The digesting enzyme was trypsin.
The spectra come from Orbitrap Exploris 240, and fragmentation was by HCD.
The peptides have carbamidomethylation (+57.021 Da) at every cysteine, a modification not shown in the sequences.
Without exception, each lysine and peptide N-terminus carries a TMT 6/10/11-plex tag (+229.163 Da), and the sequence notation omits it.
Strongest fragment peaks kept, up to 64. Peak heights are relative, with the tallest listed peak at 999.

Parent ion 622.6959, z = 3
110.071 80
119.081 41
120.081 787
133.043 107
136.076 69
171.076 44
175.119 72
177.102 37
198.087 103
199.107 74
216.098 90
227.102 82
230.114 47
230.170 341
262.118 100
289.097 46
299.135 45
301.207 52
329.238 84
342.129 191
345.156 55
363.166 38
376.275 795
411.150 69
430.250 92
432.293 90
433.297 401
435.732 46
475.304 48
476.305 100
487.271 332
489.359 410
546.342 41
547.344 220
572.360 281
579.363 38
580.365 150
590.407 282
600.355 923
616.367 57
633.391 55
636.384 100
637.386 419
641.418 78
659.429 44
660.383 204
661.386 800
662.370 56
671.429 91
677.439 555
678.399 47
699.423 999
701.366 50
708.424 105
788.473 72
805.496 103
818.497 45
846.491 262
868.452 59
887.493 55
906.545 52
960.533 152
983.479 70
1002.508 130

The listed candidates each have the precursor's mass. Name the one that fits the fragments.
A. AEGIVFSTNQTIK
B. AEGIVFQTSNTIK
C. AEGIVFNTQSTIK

The answer is C.

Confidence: firm
Explained peaks: imm(F) (120.08), int NT-H2O (198.09), int NT (216.10), int TQ (230.11), intact tag (230.17), int FN (262.12), b(1) (301.21), int FNT-H2O (345.16), int FNT (363.17), y(1) (376.28), b(2) (430.25), b(3) (487.27), y(2) (489.36), a(4) (572.36), y(3) (590.41), b(4) (600.36), y(4)-H2O (659.43), a(5) (671.43), y(4) (677.44), b(5) (699.42), y(5)-NH3 (788.47), y(5) (805.50), a(6) (818.50), b(6) (846.49), y(6) (906.55), b(7) (960.53)